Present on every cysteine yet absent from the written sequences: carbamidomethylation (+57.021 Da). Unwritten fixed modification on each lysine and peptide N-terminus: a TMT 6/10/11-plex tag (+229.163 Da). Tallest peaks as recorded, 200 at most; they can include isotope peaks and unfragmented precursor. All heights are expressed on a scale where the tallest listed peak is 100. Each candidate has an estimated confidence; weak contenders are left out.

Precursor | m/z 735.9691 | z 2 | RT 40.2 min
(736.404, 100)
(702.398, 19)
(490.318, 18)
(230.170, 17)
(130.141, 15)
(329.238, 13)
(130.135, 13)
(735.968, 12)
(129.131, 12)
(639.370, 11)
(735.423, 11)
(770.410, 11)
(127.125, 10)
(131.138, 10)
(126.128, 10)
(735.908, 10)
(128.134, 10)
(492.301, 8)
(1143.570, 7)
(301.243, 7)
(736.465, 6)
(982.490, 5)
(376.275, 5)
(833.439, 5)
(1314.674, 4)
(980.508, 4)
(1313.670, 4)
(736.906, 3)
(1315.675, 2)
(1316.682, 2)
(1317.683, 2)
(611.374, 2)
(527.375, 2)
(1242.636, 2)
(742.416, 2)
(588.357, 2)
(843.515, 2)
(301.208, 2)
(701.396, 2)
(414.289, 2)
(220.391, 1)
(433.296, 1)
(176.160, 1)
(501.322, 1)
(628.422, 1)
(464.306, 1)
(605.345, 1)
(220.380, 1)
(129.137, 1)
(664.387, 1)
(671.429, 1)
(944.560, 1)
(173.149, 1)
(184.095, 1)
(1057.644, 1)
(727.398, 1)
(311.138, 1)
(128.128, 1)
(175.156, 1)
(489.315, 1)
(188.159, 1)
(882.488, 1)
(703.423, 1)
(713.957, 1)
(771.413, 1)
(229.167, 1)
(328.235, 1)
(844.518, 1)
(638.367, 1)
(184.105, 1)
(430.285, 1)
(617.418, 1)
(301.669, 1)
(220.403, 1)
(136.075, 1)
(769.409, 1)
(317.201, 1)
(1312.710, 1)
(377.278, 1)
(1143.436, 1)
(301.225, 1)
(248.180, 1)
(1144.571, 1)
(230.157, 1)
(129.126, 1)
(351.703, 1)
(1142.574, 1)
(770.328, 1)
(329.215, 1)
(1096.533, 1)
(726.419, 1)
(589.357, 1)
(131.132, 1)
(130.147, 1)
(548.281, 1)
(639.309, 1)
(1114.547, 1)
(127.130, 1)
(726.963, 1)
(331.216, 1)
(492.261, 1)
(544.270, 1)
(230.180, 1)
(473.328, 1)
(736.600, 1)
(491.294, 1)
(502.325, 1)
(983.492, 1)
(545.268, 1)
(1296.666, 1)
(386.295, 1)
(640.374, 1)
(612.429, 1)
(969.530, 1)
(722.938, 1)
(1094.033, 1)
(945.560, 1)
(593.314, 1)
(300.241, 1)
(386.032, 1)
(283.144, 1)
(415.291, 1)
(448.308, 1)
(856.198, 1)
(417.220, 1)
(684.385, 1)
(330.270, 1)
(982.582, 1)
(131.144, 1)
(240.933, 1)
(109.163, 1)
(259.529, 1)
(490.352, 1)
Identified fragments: 126.128 reporter ion; 127.125 reporter ion; 127.130 reporter ion; 128.128 reporter ion; 128.134 reporter ion; 129.126 reporter ion; 129.131 reporter ion; 129.137 reporter ion; 130.135 reporter ion; 130.141 reporter ion; 130.147 reporter ion; 131.132 reporter ion; 131.138 reporter ion; 131.144 reporter ion; 230.170 intact tag; 301.208 b1+; 376.275 y1+; 377.278 y1+ M+1; 386.295 a2+; 414.289 b2+; 415.291 b2+ M+1; 527.375 b3+; 617.418 y3+; 628.422 b4+; 726.963 precursor-H2O++; 735.968 precursor++; 736.465 precursor++ M+1; 843.515 y5+; 844.518 y5+ M+1; 944.560 y6+; 945.560 y6+ M+1; 982.582 b7+; 1057.644 y7+
Proposed sequence: AILTPEQLK (prob. 0.90)
Modified residues: only the fixed ones
Monoisotopic mass: 1469.9223 Da
Precursor mass error: +0.9 ppm
Intensity explained: 31%
Neutral mass: 1469.924 Da
Order not shown by the fragments: P5-E6
Probable co-eluting peptide: SLAYAFPDK [z=2] - 430.285 b2+; 501.322 b3+; 588.357 y3+; 664.387 b4+; 735.423 b5+; 882.488 b6+; 969.530 y6+

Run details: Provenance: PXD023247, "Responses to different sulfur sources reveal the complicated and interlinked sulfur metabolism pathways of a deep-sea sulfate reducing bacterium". The sample was taken from Oceanidesulfovibrio marinus. Recorded for this sample: run type: fraction series; strain: CS1; material: cells. Cleavage enzyme: trypsin. Instrument = Q Exactive Plus; fragmentation = HCD.